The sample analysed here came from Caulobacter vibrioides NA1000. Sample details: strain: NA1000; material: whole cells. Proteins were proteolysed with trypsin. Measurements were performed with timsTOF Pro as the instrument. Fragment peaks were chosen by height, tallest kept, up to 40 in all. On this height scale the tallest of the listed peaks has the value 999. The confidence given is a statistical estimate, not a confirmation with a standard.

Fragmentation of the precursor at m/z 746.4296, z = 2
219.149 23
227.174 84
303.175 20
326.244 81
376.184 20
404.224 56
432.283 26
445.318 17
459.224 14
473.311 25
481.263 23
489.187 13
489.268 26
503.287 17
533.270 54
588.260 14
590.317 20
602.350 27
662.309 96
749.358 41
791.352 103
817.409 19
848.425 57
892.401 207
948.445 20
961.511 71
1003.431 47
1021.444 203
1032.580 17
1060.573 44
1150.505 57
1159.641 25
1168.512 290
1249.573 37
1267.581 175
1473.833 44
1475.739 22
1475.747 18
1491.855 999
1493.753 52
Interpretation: RYASVGDVIVVSVK [90%]
Modifications: none
Calculated monoisotopic mass: 1490.8457 Da
Mass error: -0.7 ppm
Backbone bonds with an ion: 5 of 13
Precursor neutral mass: 1490.845 Da
Order not fixed by the main ion series: R1-D7, S12-K14
Matched peaks: 1491.855 is precursor, 961.511 is b9, 848.425 is b8, 1060.573 is b10, 749.358 is b7, 432.283 is y4, 1159.641 is b11, 481.263 is b9++, 1032.580 is a10
Probable second peptide in the scan: LIVFETEEETGAR, 2+, precursor 747.38. Ions: 227.174 is b2, 326.244 is b3, 404.224 is y4, 473.311 is b4, 533.270 is y5, 662.309 is y6, 791.352 is y7, 892.401 is y8, 1021.444 is y9, 1168.512 is y10, 1267.581 is y11